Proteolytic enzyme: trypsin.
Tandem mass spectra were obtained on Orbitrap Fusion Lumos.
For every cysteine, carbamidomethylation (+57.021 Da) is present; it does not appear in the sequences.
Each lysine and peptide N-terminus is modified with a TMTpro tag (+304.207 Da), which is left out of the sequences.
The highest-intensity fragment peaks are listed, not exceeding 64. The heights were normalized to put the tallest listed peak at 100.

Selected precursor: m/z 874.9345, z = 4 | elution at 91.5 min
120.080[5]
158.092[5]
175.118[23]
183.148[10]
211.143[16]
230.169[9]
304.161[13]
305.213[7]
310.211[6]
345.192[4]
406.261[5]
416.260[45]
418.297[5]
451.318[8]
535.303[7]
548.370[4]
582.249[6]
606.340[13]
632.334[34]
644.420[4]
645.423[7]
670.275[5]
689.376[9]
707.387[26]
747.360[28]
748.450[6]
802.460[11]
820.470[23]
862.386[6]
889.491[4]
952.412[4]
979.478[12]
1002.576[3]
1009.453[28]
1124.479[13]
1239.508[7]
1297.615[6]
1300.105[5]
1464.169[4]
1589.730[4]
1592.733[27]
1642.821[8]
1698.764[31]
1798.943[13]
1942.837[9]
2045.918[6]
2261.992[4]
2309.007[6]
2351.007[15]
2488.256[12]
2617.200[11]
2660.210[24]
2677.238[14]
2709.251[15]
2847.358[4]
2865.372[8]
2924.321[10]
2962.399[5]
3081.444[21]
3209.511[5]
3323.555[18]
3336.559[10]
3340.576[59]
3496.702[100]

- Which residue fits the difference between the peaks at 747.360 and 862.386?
  The separation is 115.026, consistent with aspartate (D) at residue mass 115.027.

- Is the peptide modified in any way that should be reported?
  None.

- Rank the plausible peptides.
  TEATIPLVPGRDEDFVGRDDFDDTDQLR [0.99]

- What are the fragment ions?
  175.118 = y1 | 416.260 = y3 | 632.334 = y5 | 747.360 = y6 | 862.386 = y7 | 1009.453 = y8 | 1124.479 = y9 | 1239.508 = y10 | 1698.764 = y14 | 1942.837 = y16 | 2677.238 = y23 | 2962.399 = y26 | 406.261 = b1 | 535.303 = b2 | 606.340 = b3 | 707.387 = b4 | 820.470 = b5 | 1798.943 = b14 | 2488.256 = b20 | 2865.372 = b23 | 3081.444 = b25 | 3209.511 = b26 | 158.092 = y1-NH3 | 2351.007 = y20-NH3 | 2660.210 = y23-NH3 | 689.376 = b4-H2O | 802.460 = b5-H2O | 2847.358 = b23-H2O | 3496.702 = precursor | 183.148 = IP-CO internal | 211.143 = IP internal | 310.211 = PLV internal | 670.275 = PGRDED internal | 120.080 = imm(F) | 305.213 = cleaved tag

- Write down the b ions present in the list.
  b1, b2, b3, b4, b5, b14, b20, b23, b25 and b26.